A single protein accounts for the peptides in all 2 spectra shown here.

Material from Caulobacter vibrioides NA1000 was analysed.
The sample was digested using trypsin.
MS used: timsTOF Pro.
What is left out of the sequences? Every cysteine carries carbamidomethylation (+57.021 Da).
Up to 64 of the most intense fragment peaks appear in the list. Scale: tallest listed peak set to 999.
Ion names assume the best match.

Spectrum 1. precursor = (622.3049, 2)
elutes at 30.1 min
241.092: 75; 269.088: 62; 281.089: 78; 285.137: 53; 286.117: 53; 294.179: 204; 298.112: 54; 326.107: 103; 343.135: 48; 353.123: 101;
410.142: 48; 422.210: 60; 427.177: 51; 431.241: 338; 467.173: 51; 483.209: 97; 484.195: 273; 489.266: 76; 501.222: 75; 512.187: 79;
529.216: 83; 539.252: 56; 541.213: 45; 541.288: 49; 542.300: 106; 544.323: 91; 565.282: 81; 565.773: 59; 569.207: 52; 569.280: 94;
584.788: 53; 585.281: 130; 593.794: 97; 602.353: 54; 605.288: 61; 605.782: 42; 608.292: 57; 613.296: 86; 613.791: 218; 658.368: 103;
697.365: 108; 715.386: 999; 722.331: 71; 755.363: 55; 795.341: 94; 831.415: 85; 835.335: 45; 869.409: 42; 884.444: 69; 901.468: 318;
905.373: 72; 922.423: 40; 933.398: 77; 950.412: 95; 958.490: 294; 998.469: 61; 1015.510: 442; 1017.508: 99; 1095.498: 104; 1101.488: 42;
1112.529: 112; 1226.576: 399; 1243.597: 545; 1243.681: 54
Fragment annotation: b4-NH3 (269.088); internal-HF (285.137); b4 (286.117); y2 (294.179); b5-NH3 (326.107); b5 (343.135); y3 (431.241); a6 (501.222); b6-NH3 (512.187); b6 (529.216); y4 (544.323); y10++ (565.282); b7-NH3 (569.207); y11-NH3++ (585.281); y11++ (593.794); precursor-H2O++ (613.296); precursor-NH3++ (613.791); y5 (658.368); y6 (715.386); y7-NH3 (884.444); y7 (901.468); a10 (922.423); b10-NH3 (933.398); b10 (950.412); y8 (958.490); y9 (1015.510); y10-NH3 (1112.529); precursor (1243.597)
Best hit: GGNGGWGNLHFK, probability 99%

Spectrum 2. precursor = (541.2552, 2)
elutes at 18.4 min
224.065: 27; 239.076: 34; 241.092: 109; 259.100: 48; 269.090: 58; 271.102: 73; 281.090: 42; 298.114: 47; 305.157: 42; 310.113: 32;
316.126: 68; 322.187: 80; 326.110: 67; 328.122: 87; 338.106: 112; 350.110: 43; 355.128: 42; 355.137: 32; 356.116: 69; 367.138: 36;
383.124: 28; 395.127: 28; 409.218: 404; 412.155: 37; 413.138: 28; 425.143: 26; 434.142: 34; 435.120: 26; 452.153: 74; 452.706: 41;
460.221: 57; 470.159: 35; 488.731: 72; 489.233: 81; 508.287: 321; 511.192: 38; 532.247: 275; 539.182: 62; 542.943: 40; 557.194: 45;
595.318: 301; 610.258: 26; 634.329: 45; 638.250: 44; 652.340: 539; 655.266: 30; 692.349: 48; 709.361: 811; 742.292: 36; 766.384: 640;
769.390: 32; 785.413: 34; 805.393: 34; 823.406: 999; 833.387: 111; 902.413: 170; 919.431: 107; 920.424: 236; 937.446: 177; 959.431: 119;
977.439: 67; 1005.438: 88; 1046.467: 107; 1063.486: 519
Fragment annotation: b3-H2O (241.092); b3 (259.100); b4-H2O (298.114); y2-NH3 (305.157); b4 (316.126); y2 (322.187); b5-H2O (355.137); b5-NH3 (356.116); y3 (409.218); b6-H2O (412.155); b6-NH3 (413.138); y10-H2O++ (460.221); b7-NH3 (470.159); y11-H2O++ (488.731); y11-H2O++ M+1 (489.233); y4 (508.287); precursor-H2O++ (532.247); b8-NH3 (557.194); y5 (595.318); y6-H2O (634.329); y6 (652.340); y7 (709.361); y8 (766.384); y9-H2O (805.393); y9 (823.406); y10-H2O (919.431); y10-NH3 (920.424); y10 (937.446); y11-NH3 (977.439)
Best hit: SGNGGGGSVSFR, probability 99%

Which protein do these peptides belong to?
GTPase Obg/CgtA (cgtA, B8GYI7).

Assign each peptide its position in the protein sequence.
SGNGGGGSVSFR (13-24), GGNGGWGNLHFK (120-131).

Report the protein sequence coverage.
24 of 354 residues; coverage 7%.